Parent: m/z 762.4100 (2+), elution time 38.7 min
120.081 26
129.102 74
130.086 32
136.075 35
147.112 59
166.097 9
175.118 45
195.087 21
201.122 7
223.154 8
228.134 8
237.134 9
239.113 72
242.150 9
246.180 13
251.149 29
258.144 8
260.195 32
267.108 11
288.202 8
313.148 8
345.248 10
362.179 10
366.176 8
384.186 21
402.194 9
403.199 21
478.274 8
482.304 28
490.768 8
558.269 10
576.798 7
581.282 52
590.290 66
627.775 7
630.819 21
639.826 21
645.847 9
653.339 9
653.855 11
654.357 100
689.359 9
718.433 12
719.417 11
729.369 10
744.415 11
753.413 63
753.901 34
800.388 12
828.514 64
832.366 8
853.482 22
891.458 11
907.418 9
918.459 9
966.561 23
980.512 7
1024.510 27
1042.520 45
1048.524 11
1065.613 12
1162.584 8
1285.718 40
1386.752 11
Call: HTGYVIELQ[Deamidated]HVVK
Confidence in the match: near certain, 99%
PTMs: deamidation on Q9
Elemental formula: C70H110N18O20
Calculated mass: 1522.8144 Da
Order taken from the database: G3-Y4, L8-Q9
Assigned peaks: 129.102 = y1-H2O; 130.086 = y1-NH3; 136.075 = imm(Y); 147.112 = y1; 237.134 = internal-HV; 239.113 = b2; 246.180 = y2; 267.108 = internal-Q[Deamidated]H; 345.248 = y3; 366.176 = internal-Q[Deamidated]HV; 482.304 = y4; 558.269 = b5; 581.282 = b10-H2O^2; 590.290 = b10^2; 630.819 = b11-H2O^2; 639.826 = b11^2; 653.339 = b6-H2O; 689.359 = b12^2; 753.413 = prec-H2O^2; 753.901 = prec-NH3^2; 800.388 = b7; 853.482 = y7; 966.561 = y8; 1024.510 = b9-H2O; 1042.520 = b9; 1065.613 = y9; 1285.718 = y11; 1386.752 = y12

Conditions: Taxon: Homo sapiens. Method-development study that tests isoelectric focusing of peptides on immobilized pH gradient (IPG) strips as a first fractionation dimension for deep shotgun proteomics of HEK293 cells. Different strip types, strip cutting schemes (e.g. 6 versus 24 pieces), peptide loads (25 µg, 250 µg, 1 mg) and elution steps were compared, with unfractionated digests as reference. Sample conditions: run type: fraction series; strain: HEK293; material: cells; dose: 1 mg peptide; fraction: 04. Proteins were digested with trypsin. For these spectra the fragmentation method was HCD.